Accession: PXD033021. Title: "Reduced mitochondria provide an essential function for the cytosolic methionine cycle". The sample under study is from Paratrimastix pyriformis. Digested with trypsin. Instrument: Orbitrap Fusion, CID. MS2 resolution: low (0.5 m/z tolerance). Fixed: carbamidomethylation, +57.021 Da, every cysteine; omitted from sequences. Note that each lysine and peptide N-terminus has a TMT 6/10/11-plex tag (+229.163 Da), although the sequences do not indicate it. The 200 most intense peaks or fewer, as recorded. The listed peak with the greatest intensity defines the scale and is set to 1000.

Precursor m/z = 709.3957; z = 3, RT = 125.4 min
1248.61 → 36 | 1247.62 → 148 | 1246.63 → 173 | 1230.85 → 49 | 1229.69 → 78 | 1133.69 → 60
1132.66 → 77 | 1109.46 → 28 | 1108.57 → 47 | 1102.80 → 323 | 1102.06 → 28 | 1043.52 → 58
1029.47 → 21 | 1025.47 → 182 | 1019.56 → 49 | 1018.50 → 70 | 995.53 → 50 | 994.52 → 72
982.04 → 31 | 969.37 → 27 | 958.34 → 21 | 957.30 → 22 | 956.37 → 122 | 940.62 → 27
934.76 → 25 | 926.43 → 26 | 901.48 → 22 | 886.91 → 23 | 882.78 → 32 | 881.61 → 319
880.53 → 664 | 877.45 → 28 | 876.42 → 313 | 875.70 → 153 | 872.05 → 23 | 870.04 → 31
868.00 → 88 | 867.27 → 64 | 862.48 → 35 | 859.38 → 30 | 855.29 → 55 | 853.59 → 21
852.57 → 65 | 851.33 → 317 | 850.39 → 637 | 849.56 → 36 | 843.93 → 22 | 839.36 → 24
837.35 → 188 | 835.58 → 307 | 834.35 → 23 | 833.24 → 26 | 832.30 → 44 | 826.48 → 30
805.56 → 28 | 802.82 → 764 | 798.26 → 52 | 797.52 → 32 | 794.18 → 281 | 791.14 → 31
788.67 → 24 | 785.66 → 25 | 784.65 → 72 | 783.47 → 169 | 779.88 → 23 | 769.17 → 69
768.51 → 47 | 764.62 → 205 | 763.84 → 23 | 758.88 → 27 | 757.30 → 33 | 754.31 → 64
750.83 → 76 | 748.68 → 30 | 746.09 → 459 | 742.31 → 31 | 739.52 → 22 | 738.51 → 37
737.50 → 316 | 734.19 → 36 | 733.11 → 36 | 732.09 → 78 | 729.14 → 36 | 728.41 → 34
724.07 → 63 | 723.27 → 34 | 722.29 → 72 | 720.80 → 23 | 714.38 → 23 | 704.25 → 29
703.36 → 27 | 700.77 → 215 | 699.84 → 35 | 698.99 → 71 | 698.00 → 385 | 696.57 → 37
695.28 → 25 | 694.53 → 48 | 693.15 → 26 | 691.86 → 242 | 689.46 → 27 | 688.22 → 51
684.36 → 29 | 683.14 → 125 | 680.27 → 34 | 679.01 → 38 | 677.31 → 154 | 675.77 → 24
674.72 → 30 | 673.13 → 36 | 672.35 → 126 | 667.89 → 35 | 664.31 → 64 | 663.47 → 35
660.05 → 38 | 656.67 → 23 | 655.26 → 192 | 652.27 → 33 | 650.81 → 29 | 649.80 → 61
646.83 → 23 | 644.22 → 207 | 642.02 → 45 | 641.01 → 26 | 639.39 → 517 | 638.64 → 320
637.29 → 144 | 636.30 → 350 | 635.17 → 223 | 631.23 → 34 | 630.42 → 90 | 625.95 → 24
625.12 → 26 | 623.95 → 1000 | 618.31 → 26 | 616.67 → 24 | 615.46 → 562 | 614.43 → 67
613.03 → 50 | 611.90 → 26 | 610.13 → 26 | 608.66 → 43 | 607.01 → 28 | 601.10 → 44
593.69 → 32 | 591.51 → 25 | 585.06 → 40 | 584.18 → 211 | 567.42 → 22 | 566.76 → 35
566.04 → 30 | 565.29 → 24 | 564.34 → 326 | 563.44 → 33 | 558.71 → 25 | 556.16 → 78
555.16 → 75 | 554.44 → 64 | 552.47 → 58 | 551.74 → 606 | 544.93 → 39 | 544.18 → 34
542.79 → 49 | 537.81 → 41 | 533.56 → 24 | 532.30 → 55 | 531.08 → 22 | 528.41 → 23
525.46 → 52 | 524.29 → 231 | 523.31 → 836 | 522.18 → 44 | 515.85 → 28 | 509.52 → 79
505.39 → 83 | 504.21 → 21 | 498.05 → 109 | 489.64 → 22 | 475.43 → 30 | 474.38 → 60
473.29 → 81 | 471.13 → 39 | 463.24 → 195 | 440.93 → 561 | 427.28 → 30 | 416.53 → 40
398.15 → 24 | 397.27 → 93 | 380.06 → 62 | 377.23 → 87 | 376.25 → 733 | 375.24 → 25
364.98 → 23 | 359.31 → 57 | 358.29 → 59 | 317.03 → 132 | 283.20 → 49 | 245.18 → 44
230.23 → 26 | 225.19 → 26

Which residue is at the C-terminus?
Lysine [K].

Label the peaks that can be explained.
376.25 y1; 377.23 y1 13C; 440.93 y5(2+); 498.05 y6(2+); 505.39 y2-18; 523.31 y2; 524.29 y2 13C; 623.95 b9(2+); 636.30 y3; 637.29 y3 13C; 638.64 y9(2+); 672.35 b10(2+); 746.09 b11(2+); 783.47 y4; 784.65 y4 13C; 802.82 y12(2+) or b12(2+); 850.39 b5; 851.33 b5 13C; 876.42 b13(2+); 880.53 y5; 881.61 y5 13C; 994.52 y6; 995.53 y6 13C; 1018.50 b7; 1019.56 b7 13C; 1108.57 y7; 1109.46 y7 13C; 1246.63 b9; 1247.62 b9 13C

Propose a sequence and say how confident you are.
EYLSQPANNPFLFK
Confidence in the match: confident, 99%

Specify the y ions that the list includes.
y1, y2, y3, y4, y5, y6, y7 and y9.

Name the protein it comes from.
Ectonucleoside triphosphate diphosphohydrolase 1 (PAPYR_5745, A0ABQ8UH14), residues 138 to 151.

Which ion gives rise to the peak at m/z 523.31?
That peak, m/z 523.31, is y2: the last 2 residues (FK), charge 1+.